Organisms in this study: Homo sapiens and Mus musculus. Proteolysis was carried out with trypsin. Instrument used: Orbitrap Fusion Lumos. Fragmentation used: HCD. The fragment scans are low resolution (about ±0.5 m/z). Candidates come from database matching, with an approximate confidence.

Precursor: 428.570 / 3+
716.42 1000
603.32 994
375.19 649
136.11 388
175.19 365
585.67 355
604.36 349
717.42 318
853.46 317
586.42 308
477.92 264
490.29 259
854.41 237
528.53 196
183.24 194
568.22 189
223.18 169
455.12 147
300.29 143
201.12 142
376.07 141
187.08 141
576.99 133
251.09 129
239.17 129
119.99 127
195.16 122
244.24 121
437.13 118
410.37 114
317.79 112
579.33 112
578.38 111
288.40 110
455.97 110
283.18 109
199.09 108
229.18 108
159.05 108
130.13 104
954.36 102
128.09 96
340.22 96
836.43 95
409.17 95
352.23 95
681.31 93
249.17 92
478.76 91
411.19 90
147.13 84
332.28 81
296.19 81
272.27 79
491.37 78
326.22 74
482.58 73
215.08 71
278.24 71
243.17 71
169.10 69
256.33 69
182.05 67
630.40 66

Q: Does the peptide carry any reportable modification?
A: No.

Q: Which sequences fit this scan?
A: IDTTHLLDSLR (99%)

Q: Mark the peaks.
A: y6+ = 716.42, y5+ = 603.32, y3+ = 375.19, y1+ = 175.19, y10++ = 585.67, y5+ iso1 = 604.36, y6+ iso1 = 717.42, y7+ = 853.46, y8++ = 477.92, y4+ = 490.29, y9++ = 528.53, b5+ = 568.22, b8++ = 455.12, a2+ = 201.12, y3+ iso1 = 376.07, b2+ = 229.18, y7-NH3+ = 836.43, b6+ = 681.31, b6-H2O++ = 332.28, y4+ iso1 = 491.37

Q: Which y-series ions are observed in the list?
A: y1, y3, y4, y5, y6, y7, y8, y9 and y10.

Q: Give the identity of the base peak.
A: Identity of m/z 716.42: y6+ - the last 6 residues (LLDSLR), charge 1+.

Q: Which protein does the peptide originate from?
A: 2-(3-amino-3-carboxypropyl)histidine synthase subunit 1 (DPH1, Q9BZG8, Homo sapiens), residues 154 to 164.